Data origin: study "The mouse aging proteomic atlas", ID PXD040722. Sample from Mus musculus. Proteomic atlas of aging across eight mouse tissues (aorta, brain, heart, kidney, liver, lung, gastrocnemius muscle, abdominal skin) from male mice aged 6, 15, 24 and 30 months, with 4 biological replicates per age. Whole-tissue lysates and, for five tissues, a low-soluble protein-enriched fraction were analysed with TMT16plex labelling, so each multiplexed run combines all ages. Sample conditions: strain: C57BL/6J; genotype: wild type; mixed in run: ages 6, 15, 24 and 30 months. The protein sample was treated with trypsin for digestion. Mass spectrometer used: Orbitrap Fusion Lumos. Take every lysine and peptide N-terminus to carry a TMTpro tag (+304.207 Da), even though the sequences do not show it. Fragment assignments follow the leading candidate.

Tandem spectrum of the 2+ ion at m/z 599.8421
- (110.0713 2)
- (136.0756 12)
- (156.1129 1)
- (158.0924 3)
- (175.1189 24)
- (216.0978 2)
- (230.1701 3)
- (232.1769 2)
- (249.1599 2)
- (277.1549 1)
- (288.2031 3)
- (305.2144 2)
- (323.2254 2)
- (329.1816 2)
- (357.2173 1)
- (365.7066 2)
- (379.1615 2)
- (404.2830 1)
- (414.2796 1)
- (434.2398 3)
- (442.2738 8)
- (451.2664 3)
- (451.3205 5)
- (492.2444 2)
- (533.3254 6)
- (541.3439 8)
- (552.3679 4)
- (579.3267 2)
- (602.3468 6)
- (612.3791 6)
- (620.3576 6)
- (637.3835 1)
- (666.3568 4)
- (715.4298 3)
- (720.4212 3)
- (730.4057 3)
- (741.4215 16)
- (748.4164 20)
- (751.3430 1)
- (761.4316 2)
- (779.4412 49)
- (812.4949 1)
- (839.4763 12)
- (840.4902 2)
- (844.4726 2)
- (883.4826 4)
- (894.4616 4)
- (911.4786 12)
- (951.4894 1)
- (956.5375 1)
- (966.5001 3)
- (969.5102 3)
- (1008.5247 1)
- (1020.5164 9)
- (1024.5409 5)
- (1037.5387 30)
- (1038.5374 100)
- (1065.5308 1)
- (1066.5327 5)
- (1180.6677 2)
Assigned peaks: 779.4412 (y6), 175.1189 (y1), 748.4164 (b4), 911.4786 (b5), 136.0756 (imm Y), 620.3576 (b3), 602.3468 (b3-H2O), 533.3254 (b2), 883.4826 (a5), 666.3568 (y5), 894.4616 (b5-NH3), 730.4057 (b4-H2O), 451.2664 (y3), 434.2398 (y3-NH3), 720.4212 (a4), 288.2031 (y2), 158.0924 (y1-NH3), 305.2144 (whole tag), 579.3267 (y4), 761.4316 (y6-H2O), 492.2444 (internal LSQY), 379.1615 (internal SQY), 329.1816 (internal LSQ)
Putative peptide: DLSQYIR
Conf.: confident, 99%
Error: +1.5 ppm
Matched intensity: 41%
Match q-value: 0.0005
Precursor neutral mass: 1197.670 Da
Residues the ladder does not order: none